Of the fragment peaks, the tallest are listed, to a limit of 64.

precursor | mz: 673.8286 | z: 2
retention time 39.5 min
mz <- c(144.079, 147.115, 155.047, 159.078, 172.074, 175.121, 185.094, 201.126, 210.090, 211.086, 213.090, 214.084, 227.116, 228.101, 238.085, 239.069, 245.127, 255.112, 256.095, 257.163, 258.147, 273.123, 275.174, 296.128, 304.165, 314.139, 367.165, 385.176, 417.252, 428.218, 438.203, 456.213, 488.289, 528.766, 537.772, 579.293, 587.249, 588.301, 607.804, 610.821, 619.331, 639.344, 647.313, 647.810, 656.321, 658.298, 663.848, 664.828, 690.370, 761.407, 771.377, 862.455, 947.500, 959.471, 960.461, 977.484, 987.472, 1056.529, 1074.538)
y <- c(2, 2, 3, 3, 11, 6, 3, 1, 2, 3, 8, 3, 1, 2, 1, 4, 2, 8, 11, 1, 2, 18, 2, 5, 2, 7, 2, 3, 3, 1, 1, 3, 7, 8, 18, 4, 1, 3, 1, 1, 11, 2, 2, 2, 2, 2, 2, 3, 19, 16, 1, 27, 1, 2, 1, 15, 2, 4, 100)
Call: NGTPDTAAMALER (confident, 99%)
Modifications: none
Theoretical neutral mass: 1345.6296 Da
Bonds covered: 11 of 12
Protein's organism: Homo sapiens
Order taken from the database: N1-G2
Annotated peaks:
175.121 → y1
304.165 → y2
417.252 → y3
488.289 → y4
619.331 → y5
690.370 → y6
761.407 → y7
862.455 → y8
977.484 → y9
1074.538 → y10
537.772 → y10²⁺
588.301 → y11²⁺
172.074 → b2
273.123 → b3
959.471 → y9-H2O
960.461 → y9-NH3
1056.529 → y10-H2O
528.766 → y10-H2O²⁺
579.293 → y11-H2O²⁺
607.804 → y12-H2O²⁺
155.047 → b2-NH3
255.112 → b3-H2O
256.095 → b3-NH3
144.079 → a2
245.127 → a3
664.828 → p-H2O²⁺
159.078 → GT internal
185.094 → PD-CO internal
213.090 → PD internal
296.128 → TPD-H2O internal
314.139 → TPD internal
385.176 → PDTA internal
456.213 → PDTAA internal

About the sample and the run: This one is from Homo sapiens. The experiment used HCD for fragmentation.